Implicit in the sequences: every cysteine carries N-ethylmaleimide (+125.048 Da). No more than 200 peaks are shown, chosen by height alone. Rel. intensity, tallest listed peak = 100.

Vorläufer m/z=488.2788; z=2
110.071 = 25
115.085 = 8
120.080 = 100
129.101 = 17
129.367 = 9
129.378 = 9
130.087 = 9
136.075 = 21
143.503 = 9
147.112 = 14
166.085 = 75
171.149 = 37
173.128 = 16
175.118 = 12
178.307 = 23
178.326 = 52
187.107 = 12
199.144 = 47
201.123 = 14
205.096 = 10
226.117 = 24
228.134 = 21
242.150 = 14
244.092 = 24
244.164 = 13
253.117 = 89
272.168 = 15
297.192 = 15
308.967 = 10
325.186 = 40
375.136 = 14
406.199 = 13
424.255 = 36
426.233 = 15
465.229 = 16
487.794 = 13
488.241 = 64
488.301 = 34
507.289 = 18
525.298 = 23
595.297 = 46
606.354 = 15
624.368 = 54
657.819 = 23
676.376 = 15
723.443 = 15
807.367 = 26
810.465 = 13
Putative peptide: VVTPGAVVSF (high, 99%)
Modifications: none | Formula: C46H74N10O13 | Precursor mass error: -0.7 ppm | Backbone bonds with an ion: 6 of 9 | Peptide ends: one end was not made by the enzyme
What each peak is:
mz,ion
166.085,y1
253.117,y2
676.376,y7
199.144,b2
525.298,b6
624.368,b7
723.443,b8
810.465,b9
507.289,b6-H2O
606.354,b7-H2O
171.149,a2
173.128,int VT-CO
187.107,int VS
201.123,int VT
226.117,int PGA
228.134,int GAV
325.186,int PGAV
424.255,int PGAVV
120.080,imm(F)

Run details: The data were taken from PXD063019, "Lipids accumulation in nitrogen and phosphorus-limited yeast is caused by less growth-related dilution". The study covers Yarrowia lipolytica and Rhodotorula toruloides. Sample details: strain: IFO0880; material: cells; method: label-free data-dependent acquisition, Orbitrap Fusion Lumos. Cleavage enzyme: trypsin. Fragmented by HCD.